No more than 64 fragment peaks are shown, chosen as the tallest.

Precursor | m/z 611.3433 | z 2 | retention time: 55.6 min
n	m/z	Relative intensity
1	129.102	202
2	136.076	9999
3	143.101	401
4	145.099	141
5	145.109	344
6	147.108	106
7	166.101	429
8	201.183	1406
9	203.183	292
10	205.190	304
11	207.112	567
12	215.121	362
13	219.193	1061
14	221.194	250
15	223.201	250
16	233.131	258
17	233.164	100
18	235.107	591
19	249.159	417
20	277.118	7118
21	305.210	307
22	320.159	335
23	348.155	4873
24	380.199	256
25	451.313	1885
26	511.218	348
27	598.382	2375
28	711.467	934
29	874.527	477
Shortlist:
1. [Acetyl]-AYAYLFK[iTRAQ8plex] | very high, 99%
Bonds covered: 5 of 6
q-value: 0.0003
Neutral mass: 1220.672 Da
Order taken from the database: A1-Y2
Annotated peaks: imm Y 136.076, internal-YA-CO 207.112, internal-YA 235.107, b2 277.118, intact tag 305.210, a3 320.159, b3 348.155, y1 451.313, b4 511.218, y2 598.382, y3 711.467, y4 874.527

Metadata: Cleavage enzyme: trypsin. Mass spectrometer: Q Exactive.